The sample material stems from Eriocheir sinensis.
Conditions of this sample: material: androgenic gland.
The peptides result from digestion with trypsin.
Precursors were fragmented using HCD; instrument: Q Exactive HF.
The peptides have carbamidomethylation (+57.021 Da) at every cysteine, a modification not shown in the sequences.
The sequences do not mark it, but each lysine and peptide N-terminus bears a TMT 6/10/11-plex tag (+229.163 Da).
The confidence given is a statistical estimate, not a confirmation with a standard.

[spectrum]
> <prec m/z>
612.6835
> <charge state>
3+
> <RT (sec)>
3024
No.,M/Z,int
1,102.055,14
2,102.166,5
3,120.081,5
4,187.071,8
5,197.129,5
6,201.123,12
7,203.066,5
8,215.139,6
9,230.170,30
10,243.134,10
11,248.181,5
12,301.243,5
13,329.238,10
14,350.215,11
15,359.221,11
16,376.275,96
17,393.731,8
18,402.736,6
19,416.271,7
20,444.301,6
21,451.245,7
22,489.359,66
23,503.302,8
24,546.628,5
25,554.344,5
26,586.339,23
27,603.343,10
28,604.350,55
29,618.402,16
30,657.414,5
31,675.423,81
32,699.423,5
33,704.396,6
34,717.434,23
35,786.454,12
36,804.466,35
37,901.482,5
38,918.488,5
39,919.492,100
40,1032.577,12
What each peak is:
b7: 919.49
y1: 376.28
y4: 675.42
y2: 489.36
b4: 604.35
b6: 804.47
cleaved tag: 230.17
b5: 717.43
b4-H2O: 586.34
y3: 618.40
imm(E): 102.06
b8: 1032.58
int. LS: 201.12
b6-H2O: 786.45
int. LE: 243.13
b1: 329.24
int. EG: 187.07
y5-H2O^2+: 393.73
b3: 503.30
b2: 416.27
int. TL: 215.14
y5^2+: 402.74
int. TL-H2O: 197.13
int. SN[Deamidated]: 203.07
b7-H2O: 901.48
y4-H2O: 657.41
b5-H2O: 699.42
a1: 301.24
Proposed peptides:
  VSSTLSN[Deamidated]LEGELK (90%)
Precursor error: -0.4 ppm
Backbone bonds with an ion: 12 of 12
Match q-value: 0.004
Precursor neutral mass: 1835.029 Da